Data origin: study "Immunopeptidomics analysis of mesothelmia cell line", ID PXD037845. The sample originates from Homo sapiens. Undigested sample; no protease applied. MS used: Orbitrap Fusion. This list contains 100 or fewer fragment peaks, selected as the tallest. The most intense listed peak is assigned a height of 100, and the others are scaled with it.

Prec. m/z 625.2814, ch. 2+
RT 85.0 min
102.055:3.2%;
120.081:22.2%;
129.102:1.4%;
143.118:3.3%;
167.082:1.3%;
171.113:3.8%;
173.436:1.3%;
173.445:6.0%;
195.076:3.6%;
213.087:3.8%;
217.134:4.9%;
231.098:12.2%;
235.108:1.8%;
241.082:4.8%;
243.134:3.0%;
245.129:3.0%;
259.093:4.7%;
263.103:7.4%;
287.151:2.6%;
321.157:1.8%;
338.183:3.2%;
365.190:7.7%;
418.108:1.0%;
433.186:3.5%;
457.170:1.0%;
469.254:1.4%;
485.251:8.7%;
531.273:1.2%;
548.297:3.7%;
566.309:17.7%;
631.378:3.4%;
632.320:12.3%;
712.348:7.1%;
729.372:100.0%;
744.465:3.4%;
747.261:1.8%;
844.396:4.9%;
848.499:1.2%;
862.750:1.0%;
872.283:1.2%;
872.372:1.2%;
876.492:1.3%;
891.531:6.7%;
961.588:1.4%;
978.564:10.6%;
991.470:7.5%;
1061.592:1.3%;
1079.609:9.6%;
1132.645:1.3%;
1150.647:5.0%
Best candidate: EEFDPFFRY
Confidence in the match: near certain
PTMs: none
Chemical formula: C61H76N12O17
Calculated monoisotopic mass: 1248.5451 Da
Error: +2.5 ppm
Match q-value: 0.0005
Annotation: 729.372 -> y5; 120.081 -> immonium F; 632.320 -> y4; 231.098 -> a2; 485.251 -> y3; 365.190 -> y5^2+; 991.470 -> y7; 263.103 -> int(FD); 712.348 -> y5-17; 217.134 -> int(PF-28); 844.396 -> y6; 241.082 -> b2-18; 259.093 -> b2; 213.087 -> int(DP); 548.297 -> int(PFFR); 338.183 -> y2; 102.055 -> a1; 245.129 -> int(PF); 235.108 -> int(FD-28); 321.157 -> y2-17